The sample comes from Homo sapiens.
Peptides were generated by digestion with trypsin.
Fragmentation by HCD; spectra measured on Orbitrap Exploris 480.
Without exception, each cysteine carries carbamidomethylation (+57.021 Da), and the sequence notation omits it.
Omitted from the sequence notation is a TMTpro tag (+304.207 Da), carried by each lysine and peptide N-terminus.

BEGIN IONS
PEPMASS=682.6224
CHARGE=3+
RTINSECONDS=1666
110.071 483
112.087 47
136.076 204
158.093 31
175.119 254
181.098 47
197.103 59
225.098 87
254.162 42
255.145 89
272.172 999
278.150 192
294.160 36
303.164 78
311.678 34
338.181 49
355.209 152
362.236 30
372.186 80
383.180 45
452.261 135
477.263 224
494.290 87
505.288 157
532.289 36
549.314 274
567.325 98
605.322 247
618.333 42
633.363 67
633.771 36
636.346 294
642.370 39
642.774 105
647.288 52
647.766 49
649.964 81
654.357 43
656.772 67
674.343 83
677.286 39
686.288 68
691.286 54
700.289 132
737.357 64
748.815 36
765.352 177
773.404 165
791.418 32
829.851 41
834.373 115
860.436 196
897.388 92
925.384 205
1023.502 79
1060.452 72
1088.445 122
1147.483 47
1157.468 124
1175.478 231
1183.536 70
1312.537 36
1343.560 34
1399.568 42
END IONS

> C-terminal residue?
Arginine (R).

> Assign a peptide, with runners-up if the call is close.
#1 GDQCCYSHSPPT(+79.97)PR (prob. 0.99)

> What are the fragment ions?
272.172: y2
110.071: imm(H)
636.346: y6-H3PO4
549.314: y5-H3PO4
175.119: y1
605.322: b3
1175.478: b7
477.263: b2
925.384: b5
136.076: imm(Y)
860.436: y8-H3PO4
765.352: b4
773.404: y7-H3PO4
355.209: y3-H3PO4
452.261: y4-H3PO4
700.289: b9 2+
1157.468: b7-H2O
1088.445: b6
897.388: a5
255.145: y2-NH3
225.098: int. SH
649.964: prec-H3PO4 3+
1023.502: y9-H3PO4
1060.452: a6
1183.536: y10-H3PO4
656.772: b8 2+
737.357: a4
197.103: int. SH-CO
691.286: b9-H2O 2+
647.288: y5
647.766: b8-H2O 2+
112.087: imm(R-NH3)
1147.483: a7
254.162: y2-H2O
1399.568: b9
748.815: b10 2+
1312.537: b8
1343.560: y11-H3PO4
158.093: y1-NH3
362.236: b1

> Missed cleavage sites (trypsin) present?
Zero missed sites.

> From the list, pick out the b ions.
b1, b2, b3, b4, b5, b6, b7, b8, b9 and b10.

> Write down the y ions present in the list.
y1, y2 and y5.

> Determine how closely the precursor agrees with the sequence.
Theoretical m/z 682.6225; mass error -0.2 ppm.